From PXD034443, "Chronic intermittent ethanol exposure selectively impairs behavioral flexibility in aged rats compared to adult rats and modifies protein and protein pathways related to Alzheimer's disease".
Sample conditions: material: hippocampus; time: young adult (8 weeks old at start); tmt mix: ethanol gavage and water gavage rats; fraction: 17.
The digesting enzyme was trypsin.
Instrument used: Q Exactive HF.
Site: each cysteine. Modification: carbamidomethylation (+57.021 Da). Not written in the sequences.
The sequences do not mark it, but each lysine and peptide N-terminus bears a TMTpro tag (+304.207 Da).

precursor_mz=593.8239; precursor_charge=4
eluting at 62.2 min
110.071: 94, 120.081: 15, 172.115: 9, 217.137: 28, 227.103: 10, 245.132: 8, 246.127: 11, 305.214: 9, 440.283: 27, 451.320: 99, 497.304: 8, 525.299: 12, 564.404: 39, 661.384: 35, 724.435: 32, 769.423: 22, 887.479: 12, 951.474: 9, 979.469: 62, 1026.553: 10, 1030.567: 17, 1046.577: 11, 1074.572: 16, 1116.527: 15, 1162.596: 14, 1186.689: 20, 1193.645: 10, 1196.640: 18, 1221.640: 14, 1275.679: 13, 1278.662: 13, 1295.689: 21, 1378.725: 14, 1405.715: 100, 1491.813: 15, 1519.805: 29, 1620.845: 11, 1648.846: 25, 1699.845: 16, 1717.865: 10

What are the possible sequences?
  MLGYPAHFGQLECLK: near certain

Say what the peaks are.
y1 (451.320), Imm-H (110.071), y2 (564.404), y3 (724.435), b11 (1519.805), b12 (1648.846), b4 (769.423), b7 (1074.572), a11 (1491.813), Imm-F (120.081), b8 (1221.640), b9 (1278.662), a7 (1046.577), a12 (1620.845), a8 (1193.645), cleaved tag (305.214)

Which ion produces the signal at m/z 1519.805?
You are looking at b11 at m/z 1519.805, which corresponds to the first 11 residues (MLGYPAHFGQL), charge 1+.

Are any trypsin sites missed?
It has none.